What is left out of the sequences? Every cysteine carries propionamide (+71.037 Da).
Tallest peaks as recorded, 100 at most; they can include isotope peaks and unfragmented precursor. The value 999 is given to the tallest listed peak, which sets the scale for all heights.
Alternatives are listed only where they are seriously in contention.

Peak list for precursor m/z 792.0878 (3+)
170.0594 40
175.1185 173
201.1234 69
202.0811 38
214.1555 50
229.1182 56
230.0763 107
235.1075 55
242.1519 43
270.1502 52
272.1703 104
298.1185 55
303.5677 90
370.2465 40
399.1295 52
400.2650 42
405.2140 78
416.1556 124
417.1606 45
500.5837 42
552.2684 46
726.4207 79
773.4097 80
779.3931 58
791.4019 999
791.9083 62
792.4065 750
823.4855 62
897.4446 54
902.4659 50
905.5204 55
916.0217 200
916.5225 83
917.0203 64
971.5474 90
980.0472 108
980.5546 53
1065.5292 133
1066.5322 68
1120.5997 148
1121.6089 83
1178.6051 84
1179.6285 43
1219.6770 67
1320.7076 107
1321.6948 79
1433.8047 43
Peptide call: NDWQGGAIVLTVSQTGSLFKPR 0.99
Modified residues: none; Formula: C106H168N30O32; Share of listed intensity explained: 39%; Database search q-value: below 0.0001; From protein: Small ribosomal subunit protein mS29 (DAP3, P82922); Protein positions: 298-319; Species: Bos taurus; Order taken from the database: N1-D2, G5-A7, I8-V9, S13-Q14, T15-F19
What each peak is: y1 175.1185; int TV 201.1234; a2 202.0811; b2 230.0763; y2 272.1703; b3-NH3 399.1295; y3 400.2650; int GSLF 405.2140; b3 416.1556; b3 13C 417.1606; y15++ 823.4855; y8 905.5204; y18++ 916.0217; y18++ 13C 916.5225; y18++ 13C2 917.0203; y19-NH3++ 971.5474; y19++ 980.0472; y19++ 13C 980.5546; y10 1120.5997; y10 13C 1121.6089; y11 1219.6770; y12 1320.7076; y13 1433.8047

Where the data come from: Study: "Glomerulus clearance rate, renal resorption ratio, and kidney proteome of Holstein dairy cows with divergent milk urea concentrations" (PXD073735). Material from Bos taurus was analysed. Sample details: strain: German Holstein; material: kidney cortex and medulla; medium: total mixed ration, 15% crude protein. Proteins were proteolysed with trypsin. Acquired on Q Exactive HF.